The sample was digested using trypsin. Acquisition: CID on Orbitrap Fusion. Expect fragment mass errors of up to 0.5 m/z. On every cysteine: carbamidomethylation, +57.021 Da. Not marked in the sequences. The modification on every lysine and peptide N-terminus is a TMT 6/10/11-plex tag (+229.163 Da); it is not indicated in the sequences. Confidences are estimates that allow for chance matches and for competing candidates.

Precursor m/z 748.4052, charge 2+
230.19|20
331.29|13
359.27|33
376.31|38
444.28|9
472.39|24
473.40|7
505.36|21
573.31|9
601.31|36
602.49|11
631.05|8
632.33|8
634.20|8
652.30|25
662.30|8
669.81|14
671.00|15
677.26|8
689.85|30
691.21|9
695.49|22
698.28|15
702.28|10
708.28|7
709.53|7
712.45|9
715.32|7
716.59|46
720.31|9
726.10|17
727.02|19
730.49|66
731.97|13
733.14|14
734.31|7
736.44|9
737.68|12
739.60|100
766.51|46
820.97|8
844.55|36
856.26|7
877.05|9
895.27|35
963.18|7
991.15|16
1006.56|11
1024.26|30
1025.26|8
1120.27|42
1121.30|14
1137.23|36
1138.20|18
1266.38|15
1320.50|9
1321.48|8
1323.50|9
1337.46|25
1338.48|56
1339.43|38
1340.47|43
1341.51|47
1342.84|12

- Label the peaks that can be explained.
  376.31 [y1], 505.36 [y2], 652.30 [y3], 766.51 [y4], 895.27 [y5], 359.27 [b1], 472.39 [b2], 601.31 [b3], 730.49 [b4], 844.55 [b5], 1006.56 [y6-H2O], 712.45 [b4-H2O], 331.29 [a1], 444.28 [a2], 573.31 [a3], 739.60 [p-H2O 2+], 473.40 [b2 M+1], 602.49 [b3 M+1]

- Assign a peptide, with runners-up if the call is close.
  ELEENFEK (0.99)